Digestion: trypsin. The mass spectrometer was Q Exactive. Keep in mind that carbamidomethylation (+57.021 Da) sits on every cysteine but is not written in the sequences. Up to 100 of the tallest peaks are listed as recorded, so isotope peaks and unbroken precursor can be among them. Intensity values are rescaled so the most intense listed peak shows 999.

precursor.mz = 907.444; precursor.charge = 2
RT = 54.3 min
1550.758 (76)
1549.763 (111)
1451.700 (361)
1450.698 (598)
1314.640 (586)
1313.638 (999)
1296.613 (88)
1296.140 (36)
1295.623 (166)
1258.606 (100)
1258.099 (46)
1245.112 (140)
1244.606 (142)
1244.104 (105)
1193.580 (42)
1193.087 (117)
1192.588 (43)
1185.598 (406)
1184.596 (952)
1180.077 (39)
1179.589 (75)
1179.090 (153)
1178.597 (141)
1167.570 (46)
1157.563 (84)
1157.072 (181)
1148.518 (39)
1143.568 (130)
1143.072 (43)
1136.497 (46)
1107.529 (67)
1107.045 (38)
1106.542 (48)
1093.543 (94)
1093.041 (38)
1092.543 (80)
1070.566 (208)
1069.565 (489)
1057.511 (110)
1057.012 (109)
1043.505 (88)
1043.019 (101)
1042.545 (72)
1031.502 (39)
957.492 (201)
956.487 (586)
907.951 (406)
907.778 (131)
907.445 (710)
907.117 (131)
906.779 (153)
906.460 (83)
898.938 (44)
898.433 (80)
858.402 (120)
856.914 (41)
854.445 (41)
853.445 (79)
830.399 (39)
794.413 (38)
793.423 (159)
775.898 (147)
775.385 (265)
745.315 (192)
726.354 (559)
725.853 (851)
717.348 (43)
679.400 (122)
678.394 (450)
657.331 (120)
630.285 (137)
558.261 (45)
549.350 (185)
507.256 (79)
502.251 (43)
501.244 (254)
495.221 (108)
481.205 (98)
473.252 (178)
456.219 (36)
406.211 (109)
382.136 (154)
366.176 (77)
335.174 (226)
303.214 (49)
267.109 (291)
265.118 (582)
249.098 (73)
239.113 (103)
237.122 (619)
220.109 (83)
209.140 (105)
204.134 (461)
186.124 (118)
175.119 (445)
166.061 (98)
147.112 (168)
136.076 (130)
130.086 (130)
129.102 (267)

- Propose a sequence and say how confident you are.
  TYVHEDIYDEFVKR (0.99)

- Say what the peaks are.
  136.076 imm. Y
175.119 y(1)
237.122 a(2)
239.113 int HE-CO
249.098 int HE-H2O
265.118 b(2)
267.109 int HE
303.214 y(2)
366.176 int VHE
382.136 int HED
473.252 a(4)
481.205 int VHED
495.221 int HEDI
501.244 b(4)
502.251 b(4) 13C
549.350 y(4)
630.285 b(5)
657.331 y(10) 2+
678.394 y(5)
679.400 y(5) 13C
725.853 y(11) 2+
726.354 y(11) 2+ 13C
745.315 b(6)
775.385 y(12) 2+
793.423 y(6)
830.399 a(7)
856.914 y(13) 2+
858.402 b(7)
898.433 precursor-H2O 2+
898.938 precursor-H2O 2+ 13C
907.445 precursor 2+
907.951 precursor 2+ 13C
956.487 y(7)
957.492 y(7) 13C
1069.565 y(8)
1070.566 y(8) 13C
1136.497 b(9)
1167.570 y(9)-NH3
1184.596 y(9)
1185.598 y(9) 13C
1295.623 y(10)-H2O
1313.638 y(10)
1314.640 y(10) 13C
1450.698 y(11)
1451.700 y(11) 13C
1549.763 y(12)
1550.758 y(12) 13C
Likely co-fragmented peptide: TGDAGRVPVCASCGGPIRGPFVTAMGK (3+, m/z 906.78): y(1) 147.112, y(2) 204.134, y(3) 335.174, y(4) 406.211, y(5) 507.256, b(6) 558.261